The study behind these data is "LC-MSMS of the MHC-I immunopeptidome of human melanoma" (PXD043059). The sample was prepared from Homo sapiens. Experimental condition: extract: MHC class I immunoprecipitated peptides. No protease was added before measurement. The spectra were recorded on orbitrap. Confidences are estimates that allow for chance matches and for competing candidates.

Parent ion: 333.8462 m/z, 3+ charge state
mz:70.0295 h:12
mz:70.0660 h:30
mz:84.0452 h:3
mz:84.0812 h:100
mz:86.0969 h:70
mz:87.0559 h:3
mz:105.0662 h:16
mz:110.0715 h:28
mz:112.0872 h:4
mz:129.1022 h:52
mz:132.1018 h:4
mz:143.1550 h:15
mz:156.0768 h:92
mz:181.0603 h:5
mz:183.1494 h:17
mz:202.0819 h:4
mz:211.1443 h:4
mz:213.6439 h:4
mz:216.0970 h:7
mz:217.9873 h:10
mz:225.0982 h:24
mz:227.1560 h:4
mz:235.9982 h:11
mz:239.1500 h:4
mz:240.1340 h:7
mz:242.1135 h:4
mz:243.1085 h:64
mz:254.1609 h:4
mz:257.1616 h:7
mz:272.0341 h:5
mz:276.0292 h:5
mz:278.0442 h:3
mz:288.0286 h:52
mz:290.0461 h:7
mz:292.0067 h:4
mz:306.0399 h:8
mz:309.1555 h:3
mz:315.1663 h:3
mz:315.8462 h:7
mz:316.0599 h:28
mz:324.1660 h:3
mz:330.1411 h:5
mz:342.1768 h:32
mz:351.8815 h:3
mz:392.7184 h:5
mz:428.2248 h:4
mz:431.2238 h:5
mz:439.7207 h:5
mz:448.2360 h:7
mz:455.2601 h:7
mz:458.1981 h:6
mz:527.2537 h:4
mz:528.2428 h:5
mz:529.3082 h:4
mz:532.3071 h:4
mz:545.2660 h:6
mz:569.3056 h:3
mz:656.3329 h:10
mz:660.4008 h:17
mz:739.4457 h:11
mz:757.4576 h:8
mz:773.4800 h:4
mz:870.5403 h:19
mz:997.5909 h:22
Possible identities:
1. SQKSNLVSH (prob. 99%)
Mass error: +2.3 ppm; Backbone bonds with an ion: 7 of 8; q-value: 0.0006; Protein match: DNA-binding protein REPIN1 (REPIN1, Q9BWE0); Position in protein: 497-505; Taxon: Homo sapiens; Order not shown by the fragments: S1-Q2
Interpreted peaks: 84.0452 -> immonium Q-17, 84.0812 -> immonium K-17, 86.0969 -> immonium L/I, 87.0559 -> immonium N, 110.0715 -> immonium H, 156.0768 -> y1, 216.0970 -> b2, 225.0982 -> y2-18, 243.1085 -> y2, 315.1663 -> int(SNL), 324.1660 -> y3-18, 342.1768 -> y3, 392.7184 -> y7(2+), 431.2238 -> b4, 448.2360 -> y8-17(2+), 455.2601 -> y4, 527.2537 -> b5-18, 528.2428 -> b5-17, 545.2660 -> b5, 569.3056 -> y5, 656.3329 -> y6